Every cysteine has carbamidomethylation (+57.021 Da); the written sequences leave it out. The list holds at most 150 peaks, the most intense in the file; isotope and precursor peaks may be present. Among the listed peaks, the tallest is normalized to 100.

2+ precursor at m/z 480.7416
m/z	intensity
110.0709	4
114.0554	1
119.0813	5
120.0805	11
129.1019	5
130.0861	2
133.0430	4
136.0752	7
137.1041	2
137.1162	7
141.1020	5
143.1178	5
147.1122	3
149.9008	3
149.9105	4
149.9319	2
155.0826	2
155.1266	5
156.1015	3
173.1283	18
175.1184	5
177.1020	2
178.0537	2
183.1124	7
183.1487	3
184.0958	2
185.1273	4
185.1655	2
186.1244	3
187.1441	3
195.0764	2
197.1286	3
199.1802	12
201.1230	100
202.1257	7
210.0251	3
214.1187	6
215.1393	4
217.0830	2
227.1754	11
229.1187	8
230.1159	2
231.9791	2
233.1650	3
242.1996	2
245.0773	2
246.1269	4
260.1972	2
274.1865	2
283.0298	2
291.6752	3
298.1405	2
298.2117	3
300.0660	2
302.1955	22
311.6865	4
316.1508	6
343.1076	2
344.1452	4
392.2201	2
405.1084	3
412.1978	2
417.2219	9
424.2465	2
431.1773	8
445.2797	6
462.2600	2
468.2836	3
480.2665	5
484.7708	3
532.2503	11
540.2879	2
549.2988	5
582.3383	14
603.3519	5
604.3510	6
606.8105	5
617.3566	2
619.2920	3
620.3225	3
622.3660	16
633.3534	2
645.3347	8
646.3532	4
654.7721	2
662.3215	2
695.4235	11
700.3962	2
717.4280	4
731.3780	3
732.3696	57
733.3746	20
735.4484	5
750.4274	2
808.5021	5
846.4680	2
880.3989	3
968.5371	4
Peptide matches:
1) DLSLDDFK(+8) [very strong, 99%]
Mods: a heavy SILAC label on K8
Monoisotopic mass: 959.4691 Da
Precursor mass error: -0.5 ppm
Cleavages seen: 6 of 7
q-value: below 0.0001
Protein match: Thioredoxin-dependent peroxide reductase, mitochondrial (PRDX3, P30048)
Residues: 84-91
Measured neutral mass: 959.469 Da
Order not fixed by the main ion series: D1-L2
What each peak is: a2 at 201.1230, y6 at 732.3696, y2 at 302.1955, y6 isotope at 733.3746, y4 at 532.2503, F immonium at 120.0805, y3 at 417.2219, b2 at 229.1187, internal SLDD at 431.1773, y5 at 645.3347, a2 isotope at 202.1257, y1-H2O at 137.1162, b3 at 316.1508, y1 at 155.1266, internal LDD at 344.1452, b3-H2O at 298.1405

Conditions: Source organism: Homo sapiens. The sample: strain: PC-3; material: cells; extract: streptavidin pull-down of APEX-biotinylated proteins; silac mix: light empty-vector APEX control and heavy APEX-G3BP1. Proteins were cut into peptides with trypsin. Note that the data were acquired on Orbitrap Fusion Lumos with HCD fragmentation.